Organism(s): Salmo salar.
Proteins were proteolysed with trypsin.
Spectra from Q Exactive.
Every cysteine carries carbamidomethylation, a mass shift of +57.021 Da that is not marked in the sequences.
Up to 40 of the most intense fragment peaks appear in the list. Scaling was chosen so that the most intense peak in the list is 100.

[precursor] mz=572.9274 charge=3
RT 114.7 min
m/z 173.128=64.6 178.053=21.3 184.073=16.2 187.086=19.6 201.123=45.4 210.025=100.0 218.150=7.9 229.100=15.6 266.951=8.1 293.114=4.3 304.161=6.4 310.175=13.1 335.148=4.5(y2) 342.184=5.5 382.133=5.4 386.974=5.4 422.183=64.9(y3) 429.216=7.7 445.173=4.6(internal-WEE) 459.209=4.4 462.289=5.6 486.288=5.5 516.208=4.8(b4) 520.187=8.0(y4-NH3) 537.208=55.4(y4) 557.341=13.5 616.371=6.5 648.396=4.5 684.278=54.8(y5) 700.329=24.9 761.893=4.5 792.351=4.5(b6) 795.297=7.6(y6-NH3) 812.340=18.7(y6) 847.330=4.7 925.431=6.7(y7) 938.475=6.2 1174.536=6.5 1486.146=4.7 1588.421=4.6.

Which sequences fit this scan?
AWEEYLLQFN[+0.9840]SCR, probability 99%

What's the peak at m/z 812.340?
What appears at m/z 812.340 is y6, namely the last 6 residues (QFNSCR), charge 1+.

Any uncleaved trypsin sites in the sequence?
Count: 0.

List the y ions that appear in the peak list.
y2, y3, y4, y5, y6 and y7.